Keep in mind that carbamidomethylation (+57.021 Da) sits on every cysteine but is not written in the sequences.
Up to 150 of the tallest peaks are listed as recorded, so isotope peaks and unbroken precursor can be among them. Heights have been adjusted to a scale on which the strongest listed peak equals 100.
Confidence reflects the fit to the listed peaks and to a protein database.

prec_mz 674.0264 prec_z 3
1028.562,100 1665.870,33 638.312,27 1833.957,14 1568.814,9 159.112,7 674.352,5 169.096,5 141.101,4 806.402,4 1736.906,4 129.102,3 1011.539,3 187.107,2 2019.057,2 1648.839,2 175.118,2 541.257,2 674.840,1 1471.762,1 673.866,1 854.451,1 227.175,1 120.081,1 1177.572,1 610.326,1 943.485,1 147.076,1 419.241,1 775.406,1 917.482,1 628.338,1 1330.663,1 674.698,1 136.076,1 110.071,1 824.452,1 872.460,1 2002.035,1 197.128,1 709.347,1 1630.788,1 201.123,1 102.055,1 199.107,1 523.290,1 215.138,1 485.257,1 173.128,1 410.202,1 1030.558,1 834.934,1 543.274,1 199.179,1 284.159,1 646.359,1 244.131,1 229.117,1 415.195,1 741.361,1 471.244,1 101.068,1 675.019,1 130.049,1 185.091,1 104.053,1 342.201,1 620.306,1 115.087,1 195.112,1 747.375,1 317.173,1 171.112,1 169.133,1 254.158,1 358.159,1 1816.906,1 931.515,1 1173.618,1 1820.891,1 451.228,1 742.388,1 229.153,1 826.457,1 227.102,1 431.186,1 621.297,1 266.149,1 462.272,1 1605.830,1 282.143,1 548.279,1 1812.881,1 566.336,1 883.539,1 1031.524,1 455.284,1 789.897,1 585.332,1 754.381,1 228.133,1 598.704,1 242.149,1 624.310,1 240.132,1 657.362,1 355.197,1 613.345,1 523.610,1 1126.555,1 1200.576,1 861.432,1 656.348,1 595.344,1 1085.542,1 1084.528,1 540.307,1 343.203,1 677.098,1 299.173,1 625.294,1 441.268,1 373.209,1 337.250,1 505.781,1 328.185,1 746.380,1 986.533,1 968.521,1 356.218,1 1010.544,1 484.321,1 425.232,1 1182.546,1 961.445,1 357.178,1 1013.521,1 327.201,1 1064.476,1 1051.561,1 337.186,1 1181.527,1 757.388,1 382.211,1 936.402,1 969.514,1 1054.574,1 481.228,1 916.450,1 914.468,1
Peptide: SVPAPPSQLDPRQVEMIR (90%)
PTMs: none
Molecular formula: C87H146N26O27S
Theoretical neutral mass: 2019.0571 Da
Error: +0.1 ppm
Share of listed intensity explained: 79%
Backbone bonds with an ion: 11 of 17
From protein: Protein phosphatase 1 regulatory subunit 1B (Ppp1r1b, Q60829)
Protein positions: 12-29
Taxon: Mus musculus
Precursor neutral mass: 2019.057 Da
Fragment annotation: {"1028.562": "y8", "1665.870": "y14", "638.312": "int(PPSQLD)", "1833.957": "y16", "1568.814": "y13", "159.112": "a2", "169.096": "b2-18", "1736.906": "y15", "1011.539": "y8-17", "187.107": "b2", "1648.839": "y14-17", "175.118": "y1", "541.257": "int(PSQLD)", "1471.762": "y12", "610.326": "int(PRQVE)", "419.241": "y3", "775.406": "y6", "917.482": "y16^2", "197.128": "int(VP)", "201.123": "int(LD-28)", "102.055": "imm(E)", "410.202": "int(PPSQ)", "284.159": "b3", "229.117": "int(LD)", "185.091": "int(PS)", "104.053": "imm(M)", "195.112": "int(PP)", "169.133": "int(VP-28)", "254.158": "int(PR)", "931.515": "y7", "266.149": "b3-18", "282.143": "int(PPS)", "548.279": "y4", "228.133": "int(QV)", "242.149": "int(QL)", "355.197": "b4", "1126.555": "y9-17", "505.781": "y8-18^2", "746.380": "b8-18", "1010.544": "y8-18", "357.178": "int(QLD)", "327.201": "a4", "337.186": "b4-18"}

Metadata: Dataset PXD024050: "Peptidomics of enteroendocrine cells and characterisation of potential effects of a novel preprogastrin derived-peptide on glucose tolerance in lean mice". The sample was taken from Mus musculus. No protease was used to prepare these peptides. What were the spectra measured on? Q Exactive.